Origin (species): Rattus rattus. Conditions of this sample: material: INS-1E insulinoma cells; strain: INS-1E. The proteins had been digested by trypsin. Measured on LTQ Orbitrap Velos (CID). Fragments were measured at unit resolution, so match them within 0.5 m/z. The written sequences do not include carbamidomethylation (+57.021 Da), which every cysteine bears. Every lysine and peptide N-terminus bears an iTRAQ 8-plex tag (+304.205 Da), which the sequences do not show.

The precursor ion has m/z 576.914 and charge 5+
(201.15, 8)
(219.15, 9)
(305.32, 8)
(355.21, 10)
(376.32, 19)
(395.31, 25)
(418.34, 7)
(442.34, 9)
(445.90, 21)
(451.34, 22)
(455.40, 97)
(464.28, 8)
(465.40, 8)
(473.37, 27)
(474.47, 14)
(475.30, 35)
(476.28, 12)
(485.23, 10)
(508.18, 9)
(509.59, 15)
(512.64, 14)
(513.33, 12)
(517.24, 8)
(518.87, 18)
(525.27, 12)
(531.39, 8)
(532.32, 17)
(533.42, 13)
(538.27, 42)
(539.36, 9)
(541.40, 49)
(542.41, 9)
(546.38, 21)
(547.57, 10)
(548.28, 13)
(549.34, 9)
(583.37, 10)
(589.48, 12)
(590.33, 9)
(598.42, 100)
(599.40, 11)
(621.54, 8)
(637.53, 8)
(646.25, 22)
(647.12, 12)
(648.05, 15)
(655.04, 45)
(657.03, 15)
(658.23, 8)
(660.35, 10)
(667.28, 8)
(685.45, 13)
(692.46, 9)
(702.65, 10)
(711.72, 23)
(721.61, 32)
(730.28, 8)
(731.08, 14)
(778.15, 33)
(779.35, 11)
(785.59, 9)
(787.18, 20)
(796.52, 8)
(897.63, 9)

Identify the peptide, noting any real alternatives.
1. AVANETGAFFFLINGPEIM[Oxidation]SK | 99%

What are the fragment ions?
b1 at 376.32; y1 at 451.34; b2 at 475.30; b2 isotope at 476.28; y2 at 538.27; y2 isotope at 539.36; y7²⁺ at 541.40; b3 at 546.38; b3 isotope at 547.57; y8²⁺ at 598.42; b10-H2O²⁺ at 648.05; y9²⁺ at 655.04; b10²⁺ at 657.03; b4 at 660.35; y3-H2O at 667.28; y3 at 685.45; y10²⁺ at 711.72; b11-H2O²⁺ at 721.61; b11²⁺ at 730.28; b12-H2O²⁺ at 778.15; b12²⁺ at 787.18

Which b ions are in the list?
b1, b2, b3, b4, b10, b11 and b12.

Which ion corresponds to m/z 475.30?
The peak at m/z 475.30 is the ion b2, which here means the first 2 residues (AV), charge 1+.